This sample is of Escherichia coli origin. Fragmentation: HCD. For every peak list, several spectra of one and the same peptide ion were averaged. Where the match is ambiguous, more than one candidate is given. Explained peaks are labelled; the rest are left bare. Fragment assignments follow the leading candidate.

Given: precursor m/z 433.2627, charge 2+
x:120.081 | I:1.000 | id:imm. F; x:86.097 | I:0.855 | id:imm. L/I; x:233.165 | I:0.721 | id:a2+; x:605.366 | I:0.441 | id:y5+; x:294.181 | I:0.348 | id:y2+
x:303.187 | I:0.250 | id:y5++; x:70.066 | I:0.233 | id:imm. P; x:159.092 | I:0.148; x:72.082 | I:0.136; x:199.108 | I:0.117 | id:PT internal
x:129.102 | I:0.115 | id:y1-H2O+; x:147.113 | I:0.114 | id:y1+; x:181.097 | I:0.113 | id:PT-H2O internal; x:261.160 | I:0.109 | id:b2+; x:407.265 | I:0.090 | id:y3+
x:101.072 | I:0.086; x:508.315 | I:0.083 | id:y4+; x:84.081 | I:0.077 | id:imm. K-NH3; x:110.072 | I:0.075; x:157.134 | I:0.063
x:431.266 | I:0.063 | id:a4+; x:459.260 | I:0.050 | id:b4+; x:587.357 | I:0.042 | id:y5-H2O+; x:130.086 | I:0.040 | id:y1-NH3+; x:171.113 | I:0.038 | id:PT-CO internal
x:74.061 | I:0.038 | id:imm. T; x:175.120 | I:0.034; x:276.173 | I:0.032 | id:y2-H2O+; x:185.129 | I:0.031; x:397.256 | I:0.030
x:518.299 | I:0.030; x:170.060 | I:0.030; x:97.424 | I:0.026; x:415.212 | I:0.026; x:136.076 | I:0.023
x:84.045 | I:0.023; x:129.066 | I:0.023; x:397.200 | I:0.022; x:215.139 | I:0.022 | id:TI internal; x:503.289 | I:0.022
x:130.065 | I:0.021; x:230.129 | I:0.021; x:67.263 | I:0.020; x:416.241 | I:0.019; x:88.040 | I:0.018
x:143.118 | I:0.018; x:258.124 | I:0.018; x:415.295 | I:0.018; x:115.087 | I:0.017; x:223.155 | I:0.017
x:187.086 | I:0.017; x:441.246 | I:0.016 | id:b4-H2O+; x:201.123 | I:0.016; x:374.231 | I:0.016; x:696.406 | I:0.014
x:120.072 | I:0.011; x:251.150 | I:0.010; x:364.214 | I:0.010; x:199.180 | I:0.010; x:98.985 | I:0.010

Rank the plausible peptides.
{"FLPTIFK": "confident, 99%"}

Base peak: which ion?
m/z 120.081 is labelled imm. F, which refers to the immonium ion of phenylalanine.

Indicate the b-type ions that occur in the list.
b2 and b4.